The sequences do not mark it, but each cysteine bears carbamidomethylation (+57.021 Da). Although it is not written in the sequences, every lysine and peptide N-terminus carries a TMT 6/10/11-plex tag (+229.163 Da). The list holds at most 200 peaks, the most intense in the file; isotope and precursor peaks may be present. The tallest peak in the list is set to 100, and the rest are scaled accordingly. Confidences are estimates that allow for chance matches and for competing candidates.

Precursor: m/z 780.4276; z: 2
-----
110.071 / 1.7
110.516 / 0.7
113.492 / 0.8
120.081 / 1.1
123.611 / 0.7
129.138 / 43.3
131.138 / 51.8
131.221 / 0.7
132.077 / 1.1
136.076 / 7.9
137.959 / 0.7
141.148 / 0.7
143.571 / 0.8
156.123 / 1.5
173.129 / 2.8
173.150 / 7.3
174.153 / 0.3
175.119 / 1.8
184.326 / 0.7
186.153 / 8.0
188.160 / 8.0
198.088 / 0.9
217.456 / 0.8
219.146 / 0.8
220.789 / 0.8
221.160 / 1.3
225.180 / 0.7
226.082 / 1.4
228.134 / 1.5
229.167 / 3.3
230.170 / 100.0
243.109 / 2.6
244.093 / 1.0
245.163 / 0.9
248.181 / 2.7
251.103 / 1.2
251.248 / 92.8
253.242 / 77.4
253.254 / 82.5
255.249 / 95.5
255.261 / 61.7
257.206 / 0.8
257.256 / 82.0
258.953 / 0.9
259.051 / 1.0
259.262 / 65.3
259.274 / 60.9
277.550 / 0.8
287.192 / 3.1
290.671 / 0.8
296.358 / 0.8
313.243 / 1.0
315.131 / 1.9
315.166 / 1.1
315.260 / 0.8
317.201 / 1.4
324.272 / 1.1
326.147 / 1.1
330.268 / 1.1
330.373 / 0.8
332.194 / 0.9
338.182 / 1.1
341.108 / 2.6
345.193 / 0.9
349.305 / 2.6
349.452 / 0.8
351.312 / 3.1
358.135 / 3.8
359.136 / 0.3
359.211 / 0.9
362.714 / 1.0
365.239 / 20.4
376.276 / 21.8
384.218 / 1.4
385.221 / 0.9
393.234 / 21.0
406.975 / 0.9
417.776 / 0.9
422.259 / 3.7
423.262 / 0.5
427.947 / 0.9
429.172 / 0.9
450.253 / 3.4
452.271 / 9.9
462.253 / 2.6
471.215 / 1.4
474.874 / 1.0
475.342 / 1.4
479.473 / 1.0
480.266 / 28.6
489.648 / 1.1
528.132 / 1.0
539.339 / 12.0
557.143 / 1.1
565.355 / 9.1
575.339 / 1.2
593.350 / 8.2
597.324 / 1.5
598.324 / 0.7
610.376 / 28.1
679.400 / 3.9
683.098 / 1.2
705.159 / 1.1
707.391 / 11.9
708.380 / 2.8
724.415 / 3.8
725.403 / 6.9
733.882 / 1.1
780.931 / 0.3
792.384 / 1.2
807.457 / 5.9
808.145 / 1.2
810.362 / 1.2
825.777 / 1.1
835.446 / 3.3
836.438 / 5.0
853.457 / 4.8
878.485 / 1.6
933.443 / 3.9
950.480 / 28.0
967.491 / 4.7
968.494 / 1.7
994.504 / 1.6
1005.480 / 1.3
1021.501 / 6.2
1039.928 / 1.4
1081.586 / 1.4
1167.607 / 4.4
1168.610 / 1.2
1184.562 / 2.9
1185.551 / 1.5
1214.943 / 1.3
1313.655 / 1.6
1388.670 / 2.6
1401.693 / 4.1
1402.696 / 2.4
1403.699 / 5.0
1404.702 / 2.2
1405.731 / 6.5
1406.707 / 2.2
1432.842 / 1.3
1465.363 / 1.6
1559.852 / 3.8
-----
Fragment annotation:
376.276 → y1 +K
539.339 → y2 +Y
610.376 → y3 +A
725.403 → y4 +D
853.457 → y5 +Q
393.234 → b1 +Y
480.266 → b2 +S
593.350 → b3 +L
707.391 → b4 +N
835.446 → b5 +Q
950.480 → b6 +D
708.380 → y4-NH3
836.438 → y5-NH3
462.253 → b2-H2O
575.339 → b3-H2O
933.443 → b6-NH3
365.239 → a1
452.271 → a2
565.355 → a3
679.400 → a4
807.457 → a5
1559.852 → prec
315.131 → internal QDA
315.166 → internal SLN
358.135 → internal NQD
429.172 → internal NQDA
136.076 → Y immonium
230.170 → intact tag
129.138 → reporter ion
131.138 → reporter ion
359.136 → internal NQD 13C
Proposed sequence: YSLNQDAYK (very high)
Mods: only the fixed ones
Calculated monoisotopic mass: 1558.8397 Da
Bonds covered: 8 of 8
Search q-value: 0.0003

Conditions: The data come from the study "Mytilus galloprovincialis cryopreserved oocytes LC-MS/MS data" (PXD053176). Material from Mytilus galloprovincialis was analysed. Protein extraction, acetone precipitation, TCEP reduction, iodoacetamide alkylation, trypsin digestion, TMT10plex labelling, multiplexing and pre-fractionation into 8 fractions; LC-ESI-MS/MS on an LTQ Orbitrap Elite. Sample conditions: material: oocytes; multiplexed conditions: seawater control, DMSO 1.5 M, ethylene glycol 1.5 M, each cryoprotectant with flash freezing or monitored slow freezing; fraction: 4. Proteins were proteolysed with trypsin. Instrument for these spectra: LTQ Orbitrap Elite.